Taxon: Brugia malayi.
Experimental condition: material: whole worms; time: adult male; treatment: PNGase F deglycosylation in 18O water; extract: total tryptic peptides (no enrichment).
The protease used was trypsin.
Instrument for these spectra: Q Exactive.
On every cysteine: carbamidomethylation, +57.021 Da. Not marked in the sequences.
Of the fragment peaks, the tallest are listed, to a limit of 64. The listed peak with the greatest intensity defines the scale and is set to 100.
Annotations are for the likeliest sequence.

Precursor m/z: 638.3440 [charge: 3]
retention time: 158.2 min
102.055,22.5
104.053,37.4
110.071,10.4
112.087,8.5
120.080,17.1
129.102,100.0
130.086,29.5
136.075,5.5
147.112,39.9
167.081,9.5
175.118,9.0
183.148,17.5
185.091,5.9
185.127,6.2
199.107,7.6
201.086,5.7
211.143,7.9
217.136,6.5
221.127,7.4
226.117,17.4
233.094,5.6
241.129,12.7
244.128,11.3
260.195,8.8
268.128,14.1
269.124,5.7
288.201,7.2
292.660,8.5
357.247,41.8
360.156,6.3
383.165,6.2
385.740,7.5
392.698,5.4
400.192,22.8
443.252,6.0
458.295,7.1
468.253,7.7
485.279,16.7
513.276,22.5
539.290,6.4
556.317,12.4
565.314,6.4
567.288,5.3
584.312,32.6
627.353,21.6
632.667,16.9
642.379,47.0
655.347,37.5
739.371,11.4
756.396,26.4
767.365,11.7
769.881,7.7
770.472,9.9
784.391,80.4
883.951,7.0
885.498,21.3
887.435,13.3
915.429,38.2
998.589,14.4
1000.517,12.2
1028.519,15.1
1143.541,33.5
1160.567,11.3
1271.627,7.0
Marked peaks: {"imm(E)": 102.055, "imm(M)": 104.053, "imm(R-NH3)": 112.087, "y1-H2O": 129.102, "y1-NH3": 130.086, "y1": 147.112, "internal PS-H2O": 167.081, "internal PL-CO": 183.148, "internal PS": 185.091, "internal LA": 185.127, "internal TP": 199.107, "internal AE": 201.086, "internal PL": 211.143, "internal DK": 244.128, "y2": 260.195, "b2-NH3": 269.124, "b5^2": 292.660, "y3": 357.247, "internal MLD": 360.156, "b3-NH3": 383.165, "y7^2": 385.740, "b7^2": 392.698, "b3": 400.192, "y8^2": 443.252, "y4": 458.295, "a4": 485.279, "b4": 513.276, "a5": 556.317, "y10^2": 565.314, "b5-NH3": 567.288, "b5": 584.312, "a6": 627.353, "parent-NH3^3": 632.667, "y6": 642.379, "b6": 655.347, "a7": 756.396, "b7-NH3": 767.365, "b14-H2O^2": 769.881, "y7": 770.472, "b7": 784.391, "b16^2": 883.951, "y8": 885.498, "a8": 887.435, "b8": 915.429, "y9": 998.589, "a9": 1000.517, "b9": 1028.519, "b10": 1143.541, "b11": 1271.627}
Sequence: RENLAAEMLDKPSTPLK
Estimated confidence: 0.99
Molecular formula: C82H141N23O27S; Mass error: +0.7 ppm; Matched intensity: 86%; Cleavages seen: 13 of 16; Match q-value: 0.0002; Source protein: non-specific serine/threonine protein kinase (bma-unc-22, A0A0K0JSP5); Protein positions: 557-573; Neutral mass: 1912.010 Da